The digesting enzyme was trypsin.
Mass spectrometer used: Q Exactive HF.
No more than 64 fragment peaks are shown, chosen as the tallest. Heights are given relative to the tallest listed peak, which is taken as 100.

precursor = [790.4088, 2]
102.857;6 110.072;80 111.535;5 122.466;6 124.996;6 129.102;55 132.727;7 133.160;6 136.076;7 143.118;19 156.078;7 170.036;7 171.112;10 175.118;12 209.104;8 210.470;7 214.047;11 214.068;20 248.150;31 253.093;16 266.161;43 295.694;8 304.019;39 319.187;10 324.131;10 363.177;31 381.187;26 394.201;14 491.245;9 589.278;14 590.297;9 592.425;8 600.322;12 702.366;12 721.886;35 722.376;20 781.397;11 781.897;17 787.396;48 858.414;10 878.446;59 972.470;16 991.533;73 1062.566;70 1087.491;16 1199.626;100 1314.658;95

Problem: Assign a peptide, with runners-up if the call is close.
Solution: HKDHALSGNLQGFR [near certain, 99%]

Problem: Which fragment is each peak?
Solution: imm. H (110.072) | y1 (175.118) | int HA (209.104) | b2-H2O (248.150) | int DH (253.093) | b2 (266.161) | int DHA (324.131) | b3-H2O (363.177) | b3 (381.187) | b5 (589.278) | y11 2+ (600.322) | b6 (702.366) | y13 2+ (721.886) | precursor-H2O 2+ (781.397) | precursor-NH3 2+ (781.897) | y8 (878.446) | y9 (991.533) | y10 (1062.566) | y11 (1199.626) | y12 (1314.658)